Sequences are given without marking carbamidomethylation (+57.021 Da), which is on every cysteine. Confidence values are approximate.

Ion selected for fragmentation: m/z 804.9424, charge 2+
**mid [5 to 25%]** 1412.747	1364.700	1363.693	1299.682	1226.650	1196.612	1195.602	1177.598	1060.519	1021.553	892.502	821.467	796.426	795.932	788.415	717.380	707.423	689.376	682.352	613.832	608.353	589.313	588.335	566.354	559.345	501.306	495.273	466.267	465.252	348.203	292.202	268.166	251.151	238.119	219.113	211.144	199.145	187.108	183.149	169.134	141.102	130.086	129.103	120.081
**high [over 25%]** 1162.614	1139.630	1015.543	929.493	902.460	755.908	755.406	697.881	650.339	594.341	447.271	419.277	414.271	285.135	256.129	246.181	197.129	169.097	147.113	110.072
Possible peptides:
1. VPLHFLNAESSPAVK, probability 0.99
PTMs: none
Chemical formula: C74H117N19O21
Calculated mass: 1607.8671 Da
Share of listed intensity explained: 82%
Bond coverage: 13 of 14
Measured neutral mass: 1607.870 Da
Residues whose order the peaks leave open: P12-A13
Explained peaks: 650.34 (y12^2), 256.13 (int. SPA), 1015.54 (y10), 1162.61 (y11), 169.10 (int. PA), 414.27 (y4), 755.91 (y14^2 iso1), 755.41 (y14^2), 110.07 (immonium H), 147.11 (y1), 902.46 (y9), 447.27 (b4), 697.88 (y13-H2O^2), 197.13 (b2), 419.28 (a4), 594.34 (b5), 246.18 (y2), 285.14 (int. HF), 169.13 (a2), 129.10 (y1-H2O), 707.42 (b6), 1299.68 (y12), 130.09 (y1-NH3), 348.20 (int. PLH), 796.43 (parent-NH3^2), 588.34 (y6), 495.27 (int. PLHF), 788.42 (y8), 1177.60 (b11-H2O), 141.10 (int. PA-CO), 1364.70 (b13 iso1), 183.15 (int. PL-CO), 1196.61 (b11 iso1), 1021.55 (b9), 1412.75 (y13), 501.31 (y5), 120.08 (immonium F), 1195.60 (b11), 608.35 (int. PLHFL), 268.17 (int. PAV), 211.14 (int. PL), 1363.69 (b13), 238.12 (int. SPA-H2O), 821.47 (b7), 682.35 (b13^2), 717.38 (y7), 251.15 (int. LH), 892.50 (b8), 795.93 (parent-H2O^2), 292.20 (b3-H2O)

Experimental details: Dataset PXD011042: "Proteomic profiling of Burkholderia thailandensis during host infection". Species in the dataset: Homo sapiens and Burkholderia thailandensis. The study applies BONCAT labelling (azidonorleucine incorporated through an engineered methionyl-tRNA synthetase, then biotin click chemistry and streptavidin enrichment) to Burkholderia thailandensis. It profiles the bacterial proteome during infection of A549 human lung epithelial cells and compares it with bacterial monoculture in LB. Input lysates and enriched eluates were analysed, with three biological replicates per condition for the quantitative comparison. Recorded for this sample: extract: total lysate (input); fraction: gel band 10. Protein digestion was performed with trypsin. What were the spectra measured on? Q Exactive.